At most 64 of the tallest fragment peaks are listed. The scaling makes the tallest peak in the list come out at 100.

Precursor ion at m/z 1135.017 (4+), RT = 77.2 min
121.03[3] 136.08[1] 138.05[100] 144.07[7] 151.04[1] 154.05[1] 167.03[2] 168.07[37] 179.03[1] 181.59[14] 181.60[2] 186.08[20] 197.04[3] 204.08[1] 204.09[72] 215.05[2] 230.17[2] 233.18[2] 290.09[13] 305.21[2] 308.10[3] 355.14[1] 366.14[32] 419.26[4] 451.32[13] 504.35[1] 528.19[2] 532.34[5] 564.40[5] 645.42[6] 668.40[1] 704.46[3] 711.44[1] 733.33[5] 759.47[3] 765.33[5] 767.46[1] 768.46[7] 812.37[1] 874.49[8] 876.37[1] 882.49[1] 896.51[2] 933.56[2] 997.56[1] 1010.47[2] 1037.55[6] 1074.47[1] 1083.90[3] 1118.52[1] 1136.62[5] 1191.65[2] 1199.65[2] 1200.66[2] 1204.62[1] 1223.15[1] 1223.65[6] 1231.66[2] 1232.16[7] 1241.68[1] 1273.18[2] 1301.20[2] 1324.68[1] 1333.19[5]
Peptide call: (+304.21)-NLINDYVSN(+2074.71)QTQGM(+15.99)IK(+304.21)
Confidence: 90%
Runners-up: nothing close
PTMs: a TMTpro tag on the N-terminus, an N-glycan of composition HexNAc4Hex4NeuGc2 on N9, oxidation on M14 and a TMTpro tag on K16
Elemental formula: C172[13C]14H304N30[15N]4O92S
Calculated monoisotopic mass: 4536.0227 Da
Cleavages seen: 14 of 15
Protein match: Serine protease inhibitor A3K (Serpina3k, P07759)
Residues: 177-192
Organism: Mus musculus
Observed mass: 4536.039 Da
Order taken from the database: N9-Q10
Ions assigned: 136.08: Y immonium | 138.05: HexNAc fragment oxonium | 144.07: HexNAc fragment oxonium | 168.07: HexNAc-2H2O oxonium | 186.08: HexNAc-H2O oxonium | 204.09: HexNAc oxonium | 290.09: NeuGc-H2O oxonium | 305.21: intact tag | 308.10: NeuGc oxonium | 366.14: HexHexNAc oxonium | 419.26: b1+ | 451.32: y1+ | 504.35: a2+ | 528.19: Hex2HexNAc oxonium | 532.34: b2+ | 564.40: y2+ | 645.42: b3+ | 704.46: y4-CH4SO+ | 711.44: y3+ | 759.47: b4+ | 768.46: y4+ | 874.49: b5+ | 896.51: y5+ | 933.56: y6-CH4SO+ | 997.56: y6+ | 1037.55: b6+ | 1136.62: b7+ | 1223.65: b8+ | 1231.66: Y0++ | 1333.19: Y1++

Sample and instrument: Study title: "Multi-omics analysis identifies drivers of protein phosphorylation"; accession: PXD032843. The sample is from Mus musculus. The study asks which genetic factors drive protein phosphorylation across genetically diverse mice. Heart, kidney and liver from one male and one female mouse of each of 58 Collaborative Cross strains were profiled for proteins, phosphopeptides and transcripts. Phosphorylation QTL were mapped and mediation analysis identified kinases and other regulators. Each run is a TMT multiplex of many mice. Sample conditions: strain: Collaborative Cross strains (mixed in multiplex); material: heart; treatment: fasted 6 hours; extract: Fe-NTA phosphopeptide enrichment; multiplexed samples: male and female mice of 58 Collaborative Cross strains plus pooled reference. Proteins were subjected to digestion with trypsin. MS2 fragmentation method: HCD.